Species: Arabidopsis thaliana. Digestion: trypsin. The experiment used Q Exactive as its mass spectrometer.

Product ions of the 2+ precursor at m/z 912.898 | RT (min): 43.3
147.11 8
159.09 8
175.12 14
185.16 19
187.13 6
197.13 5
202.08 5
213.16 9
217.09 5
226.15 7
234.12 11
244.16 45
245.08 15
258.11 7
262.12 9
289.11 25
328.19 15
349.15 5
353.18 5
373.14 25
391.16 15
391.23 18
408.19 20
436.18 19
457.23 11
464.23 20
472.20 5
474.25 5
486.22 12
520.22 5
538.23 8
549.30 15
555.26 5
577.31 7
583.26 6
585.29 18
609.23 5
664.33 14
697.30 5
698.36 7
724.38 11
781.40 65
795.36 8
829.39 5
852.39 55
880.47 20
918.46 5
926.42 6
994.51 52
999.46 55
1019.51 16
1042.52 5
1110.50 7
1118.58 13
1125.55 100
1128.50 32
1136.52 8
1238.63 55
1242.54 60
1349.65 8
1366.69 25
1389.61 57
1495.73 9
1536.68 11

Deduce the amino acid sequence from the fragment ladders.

The neutral mass of the precursor (m/z 912.898, 2+) is 1823.781 Da.

y-ion ladder, read starting at the C-terminus, from H2O plus a proton (19.018):
y1 147.11: +128.09 = K
y2 244.16: +97.05 = P
y3 391.23: +147.07 = F
y5 549.30: +158.07 = maybe A + S, or G + T; order not shown
y6 664.33: +115.03 = D
y7 795.36: +131.03 = M
y8 852.39: +57.03 = G
y9 999.46: +147.07 = F
y10 1128.50: +129.04 = E
y11 1242.54: +114.04 = N
y12 1389.61: +147.07 = F
y13 1536.68: +147.07 = F
MH+ minus the last y ion: 288.11 = an open gap

Reading the b ions from the N-terminus, with a proton (1.007) as the start:
b ion 289.11: +288.10 = an open gap
b ion 436.18: +147.07 = F
b ion 583.26: +147.08 = F
b ion 697.30: +114.04 = N

So far the sequence reads <288.10>FFNEFGMD<158.07>FPK, with masses in place of the unread parts.

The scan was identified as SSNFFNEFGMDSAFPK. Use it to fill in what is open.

288.10: SSN, 288.107 by calculation
158.07: SA, 158.069 by calculation
Calculated mass 1823.782 Da; observed 1823.781 Da.

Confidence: confident
Assigned peaks:
y1+ 147.11
y2+ 244.16
y3+ 391.23
y5+ 549.30
y6+ 664.33
y7+ 795.36
y8+ 852.39
y9+ 999.46
y10+ 1128.50
y11+ 1242.54
y12+ 1389.61
y13+ 1536.68
b3+ 289.11
b4+ 436.18
b5+ 583.26
b6+ 697.30
y2-H2O+ 226.15
y10-H2O+ 1110.50
a4+ 408.19
a5+ 555.26
internal SNF 349.15
internal FNE 391.16
internal FFNE 538.23
Probable co-eluting peptide: LVDEQIMNVGFISMAR, charge 2, m/z 911.96; its peaks: y1+ 175.12, b2+ 213.16, b3+ 328.19, b4+ 457.23, y4+ 464.23, y5+ 577.31, b5+ 585.29, y6+ 724.38, y7+ 781.40, y8+ 880.47, y9+ 994.51, b9+ 1042.52, y10+ 1125.55, y11+ 1238.63, y12+ 1366.69, y13+ 1495.73